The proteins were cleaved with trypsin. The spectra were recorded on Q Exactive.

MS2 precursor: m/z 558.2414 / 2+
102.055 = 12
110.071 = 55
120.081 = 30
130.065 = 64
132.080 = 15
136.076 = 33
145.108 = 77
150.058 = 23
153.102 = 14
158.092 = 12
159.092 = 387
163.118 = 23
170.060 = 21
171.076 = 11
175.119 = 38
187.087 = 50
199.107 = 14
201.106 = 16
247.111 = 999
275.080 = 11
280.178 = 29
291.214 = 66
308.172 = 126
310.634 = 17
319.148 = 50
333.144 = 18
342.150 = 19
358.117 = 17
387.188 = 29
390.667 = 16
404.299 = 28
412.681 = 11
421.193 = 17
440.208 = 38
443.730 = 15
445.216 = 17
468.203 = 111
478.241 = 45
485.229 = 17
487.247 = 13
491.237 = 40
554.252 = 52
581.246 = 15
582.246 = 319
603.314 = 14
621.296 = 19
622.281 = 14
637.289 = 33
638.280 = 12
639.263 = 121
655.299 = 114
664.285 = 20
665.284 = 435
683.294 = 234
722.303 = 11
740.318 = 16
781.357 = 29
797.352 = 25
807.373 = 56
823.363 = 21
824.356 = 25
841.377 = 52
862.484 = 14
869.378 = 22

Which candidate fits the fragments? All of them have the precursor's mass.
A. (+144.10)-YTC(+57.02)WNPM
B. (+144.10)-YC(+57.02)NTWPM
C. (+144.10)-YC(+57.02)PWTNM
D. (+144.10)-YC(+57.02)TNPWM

Option: B; peptide: (+144.10)-YC(+57.02)NTWPM. Count the b and y ions that match: 4 for A, 7 for B, 3 for C and 4 for D.

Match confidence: 0.95
Labelled peaks:
| m/z | ion |
|---|---|
| 247.11 | y2 |
| 665.28 | b4-H2O |
| 159.09 | imm(W) |
| 582.25 | b3 |
| 683.29 | b4 |
| 308.17 | b1 |
| 655.30 | a4 |
| 468.20 | b2 |
| 145.11 | intact tag |
| 554.25 | a3 |
| 841.38 | a5 |
| 440.21 | a2 |
| 136.08 | imm(Y) |
| 280.18 | a1 |
| 150.06 | y1 |
| 869.38 | b5 |
| 275.08 | C(+57.02)N internal |